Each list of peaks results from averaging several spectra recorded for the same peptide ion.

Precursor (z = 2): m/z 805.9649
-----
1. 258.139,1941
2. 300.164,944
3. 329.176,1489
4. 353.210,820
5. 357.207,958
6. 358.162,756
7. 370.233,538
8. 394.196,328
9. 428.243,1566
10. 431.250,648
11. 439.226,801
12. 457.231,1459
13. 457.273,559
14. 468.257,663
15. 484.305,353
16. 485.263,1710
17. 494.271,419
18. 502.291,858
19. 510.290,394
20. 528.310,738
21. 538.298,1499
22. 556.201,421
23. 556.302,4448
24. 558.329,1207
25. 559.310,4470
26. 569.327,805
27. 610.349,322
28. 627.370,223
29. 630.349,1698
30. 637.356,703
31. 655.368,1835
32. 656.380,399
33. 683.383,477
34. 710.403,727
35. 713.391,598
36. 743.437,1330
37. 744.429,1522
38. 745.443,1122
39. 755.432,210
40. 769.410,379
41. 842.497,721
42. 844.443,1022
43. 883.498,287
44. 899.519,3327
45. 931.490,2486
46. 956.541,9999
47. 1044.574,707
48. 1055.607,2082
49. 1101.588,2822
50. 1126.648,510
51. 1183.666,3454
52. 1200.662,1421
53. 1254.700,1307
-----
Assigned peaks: 258.139 b_3+ | 357.207 b_4+ | 428.243 b_5+ | 457.273 a_6+ | 485.263 b_6+ | 502.291 y_6+ | 528.310 y_13++ | 556.302 b_7+ | 559.310 y_7+ | 627.370 a_8+ | 630.349 y_8+ | 637.356 b_8-H2O+ | 655.368 b_8+ | 656.380 b_8+ isotope | 743.437 y_9+ | 769.410 b_10+ | 842.497 y_10+ | 899.519 y_11+ | 956.541 y_12+ | 1055.607 y_13+ | 1126.648 y_14+ | 1183.666 y_15+ | 1254.700 y_16+
Matches:
* SAVVAGAVGGVLAGAAAAAK (prob. 0.99)
Backbone bonds with an ion: 12 of 19 | Stretches of unproven order: S1-V3, A15-K20

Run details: Sample source (organism): Zea mays. The spectra were recorded with CID fragmentation.